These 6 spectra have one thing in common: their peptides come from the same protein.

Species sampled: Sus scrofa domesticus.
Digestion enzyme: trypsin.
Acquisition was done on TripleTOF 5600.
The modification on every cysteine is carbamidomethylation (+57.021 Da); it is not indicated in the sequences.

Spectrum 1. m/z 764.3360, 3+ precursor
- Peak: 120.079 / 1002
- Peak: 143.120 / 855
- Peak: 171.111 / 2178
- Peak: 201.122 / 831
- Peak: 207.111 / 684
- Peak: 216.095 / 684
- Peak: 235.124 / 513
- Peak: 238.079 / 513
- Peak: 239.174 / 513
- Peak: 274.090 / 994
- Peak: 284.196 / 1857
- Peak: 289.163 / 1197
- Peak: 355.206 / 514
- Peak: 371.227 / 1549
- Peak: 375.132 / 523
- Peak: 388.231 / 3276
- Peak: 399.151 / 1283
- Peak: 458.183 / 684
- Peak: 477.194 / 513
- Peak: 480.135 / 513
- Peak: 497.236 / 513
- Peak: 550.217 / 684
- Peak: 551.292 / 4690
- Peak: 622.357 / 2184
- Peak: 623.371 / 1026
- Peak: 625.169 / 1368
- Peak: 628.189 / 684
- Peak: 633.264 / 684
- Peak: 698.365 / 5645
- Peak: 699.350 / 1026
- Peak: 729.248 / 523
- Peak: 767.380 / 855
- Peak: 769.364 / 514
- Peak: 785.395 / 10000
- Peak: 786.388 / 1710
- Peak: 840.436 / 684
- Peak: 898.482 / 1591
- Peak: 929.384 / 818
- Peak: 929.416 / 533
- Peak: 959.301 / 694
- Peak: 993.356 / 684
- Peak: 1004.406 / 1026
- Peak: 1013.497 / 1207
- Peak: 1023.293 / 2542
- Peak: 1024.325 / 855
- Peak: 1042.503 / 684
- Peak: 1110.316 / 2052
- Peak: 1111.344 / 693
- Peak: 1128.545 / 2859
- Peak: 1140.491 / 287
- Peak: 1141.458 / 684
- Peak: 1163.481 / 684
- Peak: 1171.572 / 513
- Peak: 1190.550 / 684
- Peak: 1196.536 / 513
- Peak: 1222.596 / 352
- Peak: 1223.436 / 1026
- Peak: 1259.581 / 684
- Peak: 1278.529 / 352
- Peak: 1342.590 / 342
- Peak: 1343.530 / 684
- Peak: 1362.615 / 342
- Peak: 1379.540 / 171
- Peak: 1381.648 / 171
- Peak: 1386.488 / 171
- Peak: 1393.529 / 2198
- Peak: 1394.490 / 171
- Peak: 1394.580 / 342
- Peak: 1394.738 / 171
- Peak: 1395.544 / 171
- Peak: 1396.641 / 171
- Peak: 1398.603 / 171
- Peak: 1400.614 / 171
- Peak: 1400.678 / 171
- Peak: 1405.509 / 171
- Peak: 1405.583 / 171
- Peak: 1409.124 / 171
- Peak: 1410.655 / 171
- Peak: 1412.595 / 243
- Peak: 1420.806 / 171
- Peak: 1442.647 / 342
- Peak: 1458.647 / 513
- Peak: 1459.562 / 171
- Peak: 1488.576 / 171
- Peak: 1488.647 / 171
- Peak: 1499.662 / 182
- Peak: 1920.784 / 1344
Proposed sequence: AVISPDGECSM(+15.99)DDLSFYVNR
Certainty: 0.99
Fragment annotation: 289.163: y_2; 388.231: y_3; 551.292: y_4; 698.365: y_5; 785.395: y_6; 898.482: y_7; 1013.497: y_8; 1128.545: y_9; 1362.615: y_11; 1920.784: y_16; 1004.406: y_17(2+); 171.111: b_2; 284.196: b_3; 371.227: b_4; 769.364: b_8; 929.416: b_9; 1163.481: b_11; 1393.529: b_13; 767.380: y_6-H2O; 1488.576: b_14-H2O; 143.120: a_2; 201.122: internal-IS; 399.151: internal-PDGE; 120.079: F immonium

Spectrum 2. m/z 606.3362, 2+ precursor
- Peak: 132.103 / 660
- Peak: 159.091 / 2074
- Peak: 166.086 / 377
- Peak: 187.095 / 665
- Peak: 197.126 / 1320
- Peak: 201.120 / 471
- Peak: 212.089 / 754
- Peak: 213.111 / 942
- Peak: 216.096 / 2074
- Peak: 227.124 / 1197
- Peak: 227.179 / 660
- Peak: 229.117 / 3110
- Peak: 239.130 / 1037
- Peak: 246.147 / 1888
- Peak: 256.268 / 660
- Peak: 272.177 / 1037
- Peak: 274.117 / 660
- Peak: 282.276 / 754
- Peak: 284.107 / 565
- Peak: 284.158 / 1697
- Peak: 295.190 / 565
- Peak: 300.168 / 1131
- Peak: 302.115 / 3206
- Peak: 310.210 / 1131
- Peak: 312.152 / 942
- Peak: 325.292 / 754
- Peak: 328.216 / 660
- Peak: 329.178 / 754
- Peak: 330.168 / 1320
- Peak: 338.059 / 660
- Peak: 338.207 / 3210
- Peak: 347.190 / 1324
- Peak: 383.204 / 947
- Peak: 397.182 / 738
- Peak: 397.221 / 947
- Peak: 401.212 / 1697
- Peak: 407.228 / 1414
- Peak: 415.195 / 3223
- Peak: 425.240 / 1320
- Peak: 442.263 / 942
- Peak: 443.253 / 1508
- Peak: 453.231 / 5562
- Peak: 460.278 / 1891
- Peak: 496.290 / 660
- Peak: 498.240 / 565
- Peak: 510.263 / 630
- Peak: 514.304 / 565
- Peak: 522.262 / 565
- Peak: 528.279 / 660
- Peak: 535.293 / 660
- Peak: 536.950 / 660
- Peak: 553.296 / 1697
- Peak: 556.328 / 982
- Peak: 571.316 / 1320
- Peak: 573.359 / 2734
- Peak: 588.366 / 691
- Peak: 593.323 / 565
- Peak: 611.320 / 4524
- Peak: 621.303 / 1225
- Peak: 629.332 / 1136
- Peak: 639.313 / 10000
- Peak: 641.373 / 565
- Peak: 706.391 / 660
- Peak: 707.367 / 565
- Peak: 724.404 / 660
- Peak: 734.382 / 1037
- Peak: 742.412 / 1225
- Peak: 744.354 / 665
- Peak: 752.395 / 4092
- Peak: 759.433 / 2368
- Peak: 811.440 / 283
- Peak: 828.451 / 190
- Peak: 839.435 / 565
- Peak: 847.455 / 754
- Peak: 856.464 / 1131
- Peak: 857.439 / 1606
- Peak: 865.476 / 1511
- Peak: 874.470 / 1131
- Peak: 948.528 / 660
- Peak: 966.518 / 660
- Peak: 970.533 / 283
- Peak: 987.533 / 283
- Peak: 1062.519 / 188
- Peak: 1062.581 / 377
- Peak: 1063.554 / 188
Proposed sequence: (-17.03)-QLLDWLLTNL
Certainty: 0.99
Fragment annotation: 132.103: y_1; 246.147: y_2; 347.190: y_3; 460.278: y_4; 573.359: y_5; 759.433: y_6; 874.470: y_7; 987.533: y_8; 338.207: b_3; 453.231: b_4; 639.313: b_5; 752.395: b_6; 865.476: b_7; 966.518: b_8; 229.117: y_2-NH3; 329.178: y_3-H2O; 330.168: y_3-NH3; 442.263: y_4-H2O; 443.253: y_4-NH3; 556.328: y_5-NH3; 742.412: y_6-NH3; 856.464: y_7-H2O; 857.439: y_7-NH3; 970.533: y_8-NH3; 621.303: b_5-H2O; 734.382: b_6-H2O; 847.455: b_7-H2O; 948.528: b_8-H2O; 1062.581: b_9-H2O; 1063.554: b_9-NH3; 197.126: a_2; 310.210: a_3; 425.240: a_4; 611.320: a_5; 724.404: a_6; 216.096: internal-TN; 272.177: internal-WL-CO; 274.117: internal-DW-CO; 300.168: internal-WL; 302.115: internal-DW; 415.195: internal-LDW; 514.304: internal-WLLT; 528.279: internal-LLDW; 159.091: W immonium

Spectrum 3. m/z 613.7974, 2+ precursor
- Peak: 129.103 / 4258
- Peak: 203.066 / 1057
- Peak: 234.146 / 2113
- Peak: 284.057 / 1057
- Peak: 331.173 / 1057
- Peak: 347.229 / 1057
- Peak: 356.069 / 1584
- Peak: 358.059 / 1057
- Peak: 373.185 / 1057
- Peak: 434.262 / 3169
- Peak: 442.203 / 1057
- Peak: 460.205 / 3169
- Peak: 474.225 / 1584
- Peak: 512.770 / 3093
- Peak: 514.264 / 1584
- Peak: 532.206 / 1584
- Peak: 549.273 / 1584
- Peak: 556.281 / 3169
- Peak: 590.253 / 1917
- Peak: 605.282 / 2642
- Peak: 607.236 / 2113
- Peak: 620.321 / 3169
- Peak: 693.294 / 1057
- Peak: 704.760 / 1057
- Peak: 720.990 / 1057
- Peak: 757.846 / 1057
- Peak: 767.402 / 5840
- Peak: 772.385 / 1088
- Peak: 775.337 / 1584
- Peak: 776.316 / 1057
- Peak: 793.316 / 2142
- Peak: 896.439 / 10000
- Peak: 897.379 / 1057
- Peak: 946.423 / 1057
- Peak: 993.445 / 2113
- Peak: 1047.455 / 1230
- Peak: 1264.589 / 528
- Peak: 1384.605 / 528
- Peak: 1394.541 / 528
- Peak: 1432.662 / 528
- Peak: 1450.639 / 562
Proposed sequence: DSKEFADSISK
Certainty: 0.99
Fragment annotation: 234.146: y_2; 347.229: y_3; 434.262: y_4; 620.321: y_6; 767.402: y_7; 896.439: y_8; 512.770: y_9(2+); 556.281: y_10(2+); 203.066: b_2; 460.205: b_4; 993.445: b_9; 129.103: y_1-H2O; 590.253: b_5-NH3; 775.337: b_7-H2O; 776.316: b_7-NH3; 605.282: parent-NH3(2+)

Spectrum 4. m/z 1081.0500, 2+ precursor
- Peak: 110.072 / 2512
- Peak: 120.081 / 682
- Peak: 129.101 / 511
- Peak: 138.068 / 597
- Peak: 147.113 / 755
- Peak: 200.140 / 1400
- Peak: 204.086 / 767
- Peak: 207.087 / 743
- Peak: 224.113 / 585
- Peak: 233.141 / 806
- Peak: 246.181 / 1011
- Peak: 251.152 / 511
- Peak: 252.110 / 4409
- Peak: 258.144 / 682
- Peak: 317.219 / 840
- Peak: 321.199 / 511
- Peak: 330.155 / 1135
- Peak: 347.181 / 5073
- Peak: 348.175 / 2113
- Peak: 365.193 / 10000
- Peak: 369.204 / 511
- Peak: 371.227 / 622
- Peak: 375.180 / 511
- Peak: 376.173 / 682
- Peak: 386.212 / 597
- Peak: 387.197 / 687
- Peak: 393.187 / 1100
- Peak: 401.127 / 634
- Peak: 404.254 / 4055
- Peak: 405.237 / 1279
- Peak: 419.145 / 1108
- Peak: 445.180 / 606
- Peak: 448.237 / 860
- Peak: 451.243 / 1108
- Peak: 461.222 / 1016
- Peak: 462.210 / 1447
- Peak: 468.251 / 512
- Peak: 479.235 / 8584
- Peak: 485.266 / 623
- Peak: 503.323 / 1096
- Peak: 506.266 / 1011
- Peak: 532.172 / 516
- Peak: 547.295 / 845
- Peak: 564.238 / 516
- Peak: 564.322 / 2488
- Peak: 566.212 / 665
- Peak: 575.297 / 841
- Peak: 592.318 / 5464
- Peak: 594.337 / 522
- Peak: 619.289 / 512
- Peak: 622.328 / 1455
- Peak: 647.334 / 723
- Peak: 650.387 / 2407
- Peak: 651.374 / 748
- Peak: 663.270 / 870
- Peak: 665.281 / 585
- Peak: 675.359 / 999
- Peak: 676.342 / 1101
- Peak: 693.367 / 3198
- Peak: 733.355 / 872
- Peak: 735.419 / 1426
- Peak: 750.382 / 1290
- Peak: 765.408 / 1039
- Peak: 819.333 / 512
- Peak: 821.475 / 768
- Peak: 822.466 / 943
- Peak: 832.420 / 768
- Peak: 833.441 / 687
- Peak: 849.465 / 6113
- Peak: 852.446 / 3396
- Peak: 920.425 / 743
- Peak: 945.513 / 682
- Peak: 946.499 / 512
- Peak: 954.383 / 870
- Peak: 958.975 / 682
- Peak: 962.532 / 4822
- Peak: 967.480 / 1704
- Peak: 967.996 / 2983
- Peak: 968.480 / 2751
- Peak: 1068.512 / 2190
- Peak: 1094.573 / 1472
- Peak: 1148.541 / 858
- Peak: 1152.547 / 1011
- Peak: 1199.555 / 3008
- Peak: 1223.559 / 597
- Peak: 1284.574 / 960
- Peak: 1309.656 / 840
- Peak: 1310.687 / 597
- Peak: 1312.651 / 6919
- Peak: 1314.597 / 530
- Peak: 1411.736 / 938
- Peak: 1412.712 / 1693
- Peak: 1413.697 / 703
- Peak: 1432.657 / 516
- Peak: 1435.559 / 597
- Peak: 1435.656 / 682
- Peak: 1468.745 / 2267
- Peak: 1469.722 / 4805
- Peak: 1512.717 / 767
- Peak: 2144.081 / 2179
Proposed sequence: NLHNITGVLMTDSDFVSAVK
Certainty: 0.99
Fragment annotation: 147.113: y_1; 246.181: y_2; 317.219: y_3; 404.254: y_4; 503.323: y_5; 650.387: y_6; 765.408: y_7; 852.446: y_8; 967.480: y_9; 1068.512: y_10; 1199.555: y_11; 1312.651: y_12; 1411.736: y_13; 1468.745: y_14; 365.193: b_3; 479.235: b_4; 592.318: b_5; 693.367: b_6; 750.382: b_7; 849.465: b_8; 962.532: b_9; 547.295: b_10(2+); 1309.656: b_12; 129.101: y_1-H2O; 958.975: y_18-NH3(2+); 347.181: b_3-H2O; 461.222: b_4-H2O; 462.210: b_4-NH3; 575.297: b_5-NH3; 675.359: b_6-H2O; 676.342: b_6-NH3; 733.355: b_7-NH3; 832.420: b_8-NH3; 945.513: b_9-NH3; 200.140: a_2; 451.243: a_4; 564.322: a_5; 224.113: internal-HN-CO; 251.152: internal-LH; 252.110: internal-HN; 258.144: internal-TGV; 371.227: internal-ITGV; 110.072: H immonium; 120.081: F immonium

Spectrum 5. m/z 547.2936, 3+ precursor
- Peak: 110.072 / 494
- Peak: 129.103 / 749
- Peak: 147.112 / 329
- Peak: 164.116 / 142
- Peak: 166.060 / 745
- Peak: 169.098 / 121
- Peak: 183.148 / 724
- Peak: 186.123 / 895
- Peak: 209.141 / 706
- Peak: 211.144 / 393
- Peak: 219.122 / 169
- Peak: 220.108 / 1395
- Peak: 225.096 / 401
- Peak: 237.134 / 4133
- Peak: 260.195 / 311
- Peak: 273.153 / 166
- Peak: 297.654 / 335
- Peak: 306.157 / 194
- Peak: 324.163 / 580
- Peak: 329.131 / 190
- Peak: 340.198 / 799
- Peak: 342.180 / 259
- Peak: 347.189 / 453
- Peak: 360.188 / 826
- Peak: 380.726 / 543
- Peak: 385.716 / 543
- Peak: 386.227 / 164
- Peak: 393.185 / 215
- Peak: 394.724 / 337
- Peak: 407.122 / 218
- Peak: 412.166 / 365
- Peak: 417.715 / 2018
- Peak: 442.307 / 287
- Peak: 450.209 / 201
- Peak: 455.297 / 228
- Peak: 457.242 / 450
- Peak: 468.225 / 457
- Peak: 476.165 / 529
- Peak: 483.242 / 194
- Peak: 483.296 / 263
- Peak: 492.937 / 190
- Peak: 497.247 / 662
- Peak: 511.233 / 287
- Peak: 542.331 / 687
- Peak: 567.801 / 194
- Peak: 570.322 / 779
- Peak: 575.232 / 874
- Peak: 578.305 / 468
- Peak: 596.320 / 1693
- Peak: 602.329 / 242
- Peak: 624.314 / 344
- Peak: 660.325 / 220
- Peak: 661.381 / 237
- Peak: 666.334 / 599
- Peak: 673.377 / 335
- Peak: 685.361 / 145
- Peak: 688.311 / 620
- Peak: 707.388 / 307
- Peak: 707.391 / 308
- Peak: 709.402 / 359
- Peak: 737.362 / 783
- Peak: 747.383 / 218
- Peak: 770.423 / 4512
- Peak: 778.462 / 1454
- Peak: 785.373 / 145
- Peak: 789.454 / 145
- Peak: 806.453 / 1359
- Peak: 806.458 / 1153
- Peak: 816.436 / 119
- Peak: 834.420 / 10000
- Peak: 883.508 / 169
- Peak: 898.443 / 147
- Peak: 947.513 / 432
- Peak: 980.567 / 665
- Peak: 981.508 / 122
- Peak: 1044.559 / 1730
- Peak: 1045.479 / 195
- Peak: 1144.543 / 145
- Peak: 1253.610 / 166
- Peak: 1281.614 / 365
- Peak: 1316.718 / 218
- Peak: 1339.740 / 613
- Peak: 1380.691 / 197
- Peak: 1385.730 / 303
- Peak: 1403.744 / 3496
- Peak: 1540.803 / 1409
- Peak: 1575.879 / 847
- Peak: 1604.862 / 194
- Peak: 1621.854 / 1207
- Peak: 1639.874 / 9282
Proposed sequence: VHSSGKPIPACM(+15.99)VLK
Certainty: 0.99
Fragment annotation: 147.112: y_1; 260.195: y_2; 666.334: y_5; 737.362: y_6; 834.420: y_7; 417.715: y_7(2+); 947.513: y_8; 1044.559: y_9; 1316.718: y_12; 1403.744: y_13; 1540.803: y_14; 237.134: b_2; 324.163: b_3; 468.225: b_5; 596.320: b_6; 347.189: b_7(2+); 806.453: b_8; 1281.614: b_12; 1380.691: b_13; 747.383: b_14(2+); 129.103: y_1-H2O; 442.307: y_4-CH4SO; 673.377: y_6-CH4SO; 770.423: y_7-CH4SO; 385.716: y_7-CH4SO(2+); 883.508: y_8-CH4SO; 980.567: y_9-CH4SO; 1339.740: y_13-CH4SO; 1385.730: y_13-H2O; 219.122: b_2-H2O; 306.157: b_3-H2O; 393.185: b_4-H2O; 450.209: b_5-H2O; 578.305: b_6-H2O; 394.724: b_8-H2O(2+); 209.141: a_2; 778.462: a_8; 1253.610: a_12; 1639.874: parent; 169.098: internal-PA; 183.148: internal-PI-CO; 186.123: internal-GK; 211.144: internal-PI; 329.131: internal-PAC; 360.188: internal-SSGK; 476.165: internal-PACM(+15.99); 575.232: internal-PACM(+15.99)V; 110.072: H immonium

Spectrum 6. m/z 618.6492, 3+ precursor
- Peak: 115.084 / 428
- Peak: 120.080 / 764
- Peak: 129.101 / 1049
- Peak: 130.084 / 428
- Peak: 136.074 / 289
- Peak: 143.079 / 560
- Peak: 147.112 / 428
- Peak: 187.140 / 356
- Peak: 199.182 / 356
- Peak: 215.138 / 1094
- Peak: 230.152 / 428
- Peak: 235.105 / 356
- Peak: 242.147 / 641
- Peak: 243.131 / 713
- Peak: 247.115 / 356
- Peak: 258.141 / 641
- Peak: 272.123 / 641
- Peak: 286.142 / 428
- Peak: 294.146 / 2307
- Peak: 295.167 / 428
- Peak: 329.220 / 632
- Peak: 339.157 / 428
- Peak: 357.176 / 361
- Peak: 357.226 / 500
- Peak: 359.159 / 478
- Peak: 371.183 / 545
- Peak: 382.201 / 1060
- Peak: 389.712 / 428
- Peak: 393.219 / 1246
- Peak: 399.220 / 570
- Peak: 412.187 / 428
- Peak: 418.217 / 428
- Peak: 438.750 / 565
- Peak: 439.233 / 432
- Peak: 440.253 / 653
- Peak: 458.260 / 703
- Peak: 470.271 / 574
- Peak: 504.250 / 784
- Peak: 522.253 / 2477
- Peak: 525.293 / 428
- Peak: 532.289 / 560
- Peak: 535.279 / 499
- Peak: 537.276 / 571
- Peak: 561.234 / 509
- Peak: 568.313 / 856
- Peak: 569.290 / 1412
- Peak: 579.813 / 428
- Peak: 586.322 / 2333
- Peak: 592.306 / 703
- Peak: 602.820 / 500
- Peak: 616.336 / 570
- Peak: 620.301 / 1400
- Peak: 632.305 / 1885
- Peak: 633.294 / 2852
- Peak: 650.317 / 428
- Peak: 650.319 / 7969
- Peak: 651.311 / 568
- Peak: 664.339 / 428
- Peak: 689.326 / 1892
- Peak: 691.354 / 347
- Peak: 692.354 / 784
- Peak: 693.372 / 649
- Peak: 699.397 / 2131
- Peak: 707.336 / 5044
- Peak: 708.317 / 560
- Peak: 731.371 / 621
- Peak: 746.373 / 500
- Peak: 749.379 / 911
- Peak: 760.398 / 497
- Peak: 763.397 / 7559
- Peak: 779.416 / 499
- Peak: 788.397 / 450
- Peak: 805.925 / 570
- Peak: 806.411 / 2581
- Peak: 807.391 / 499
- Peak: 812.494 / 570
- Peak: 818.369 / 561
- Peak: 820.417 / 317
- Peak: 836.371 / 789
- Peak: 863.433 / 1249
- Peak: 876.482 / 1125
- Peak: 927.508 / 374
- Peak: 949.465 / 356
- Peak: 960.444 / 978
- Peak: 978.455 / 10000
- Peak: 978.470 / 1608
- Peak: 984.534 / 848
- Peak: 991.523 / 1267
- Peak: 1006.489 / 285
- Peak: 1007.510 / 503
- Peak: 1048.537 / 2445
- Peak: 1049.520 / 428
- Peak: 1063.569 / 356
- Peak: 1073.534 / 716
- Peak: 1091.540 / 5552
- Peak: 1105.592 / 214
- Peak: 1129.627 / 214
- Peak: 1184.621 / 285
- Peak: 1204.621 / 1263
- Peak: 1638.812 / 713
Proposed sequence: AAEKGYSVGDLLQEVM(+15.99)K
Certainty: 0.99
Fragment annotation: 147.112: y_1; 294.146: y_2; 393.219: y_3; 522.253: y_4; 650.317: y_5; 763.397: y_6; 382.201: y_6(2+); 876.482: y_7; 438.750: y_7(2+); 991.523: y_8; 1048.537: y_9; 143.079: b_2; 272.123: b_3; 620.301: b_6; 707.336: b_7; 806.411: b_8; 863.433: b_9; 978.455: b_10; 1091.540: b_11; 1204.621: b_12; 602.820: b_12(2+); 731.371: b_14(2+); 129.101: y_1-H2O; 130.084: y_1-NH3; 230.152: y_2-CH4SO; 329.220: y_3-CH4SO; 458.260: y_4-CH4SO; 504.250: y_4-H2O; 586.322: y_5-CH4SO; 632.305: y_5-H2O; 633.294: y_5-NH3; 746.373: y_6-NH3; 927.508: y_8-CH4SO; 984.534: y_9-CH4SO; 439.233: b_5-H2O; 689.326: b_7-H2O; 788.397: b_8-H2O; 960.444: b_10-H2O; 1073.534: b_11-H2O; 537.276: b_11-H2O(2+); 592.306: a_6; 286.142: internal-GDL; 357.176: internal-QEV; 359.159: internal-SVGD; 136.074: Y immonium

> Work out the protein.
A-kinase anchoring protein 4 (AKAP4, A0A286ZWH7).

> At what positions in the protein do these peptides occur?
AVISPDGECSMDDLSFYVNR (210-229), DSKEFADSISK (327-337), VHSSGKPIPACMVLK (360-374), NLHNITGVLMTDSDFVSAVK (395-414), AAEKGYSVGDLLQEVMK (820-836), QLLDWLLTNL (854-863).

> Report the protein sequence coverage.
They account for 93 of the protein's 863 residues (11%).